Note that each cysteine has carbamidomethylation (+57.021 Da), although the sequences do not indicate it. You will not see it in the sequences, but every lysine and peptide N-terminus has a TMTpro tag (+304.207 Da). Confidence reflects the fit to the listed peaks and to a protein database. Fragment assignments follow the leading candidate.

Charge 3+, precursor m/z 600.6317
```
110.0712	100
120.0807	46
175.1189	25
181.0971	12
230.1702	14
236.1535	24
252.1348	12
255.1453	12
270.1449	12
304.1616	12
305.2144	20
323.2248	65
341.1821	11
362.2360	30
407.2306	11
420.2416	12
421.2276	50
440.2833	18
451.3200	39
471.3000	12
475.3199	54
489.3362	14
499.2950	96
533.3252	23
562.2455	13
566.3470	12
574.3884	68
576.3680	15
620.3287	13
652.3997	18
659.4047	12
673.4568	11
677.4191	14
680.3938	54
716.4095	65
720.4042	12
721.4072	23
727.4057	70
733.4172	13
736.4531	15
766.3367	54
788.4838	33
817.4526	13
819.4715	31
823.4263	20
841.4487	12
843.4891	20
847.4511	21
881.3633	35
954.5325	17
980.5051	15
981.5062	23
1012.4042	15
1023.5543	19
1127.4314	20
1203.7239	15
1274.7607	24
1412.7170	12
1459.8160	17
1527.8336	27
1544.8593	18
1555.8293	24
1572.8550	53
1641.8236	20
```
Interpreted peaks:
- b3, 574.3884
- b2, 475.3199
- y6, 766.3367
- imm(F), 120.0807
- y7, 881.3633
- b5, 788.4838
- b1, 362.2360
- y1, 175.1189
- y9, 1127.4314
- intact tag, 305.2144
- y8, 1012.4042
- y4, 562.2455
- y2, 304.1616
- b4, 673.4568
Candidate sequences:
1. GLVVDMDGFEEER (very strong, 99%)
Modifications: only the fixed ones
Calculated mass: 1798.8732 Da
Mass error: +0.0 ppm
Explained intensity: 25%
Bond coverage: 10 of 12
From protein: Alanine--tRNA ligase, cytoplasmic (Aars1, P50475)
Organism: Rattus norvegicus
Order not fixed by the main ion series: G8-F9
Another precursor seems to contribute: DLFHCVSFTIPR [z=3] - b2 533.3252, b3 680.3938, y6 720.4042, b4 817.4526, y7 819.4715

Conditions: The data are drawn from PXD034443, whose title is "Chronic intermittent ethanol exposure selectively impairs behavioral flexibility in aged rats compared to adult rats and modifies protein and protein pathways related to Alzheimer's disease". Source species: Rattus norvegicus. Recorded for this sample: material: hippocampus; time: aged (70 weeks old at start); tmt mix: ethanol gavage and water gavage rats; fraction: 14. The proteins were cleaved with trypsin. Instrument for these spectra: Q Exactive HF.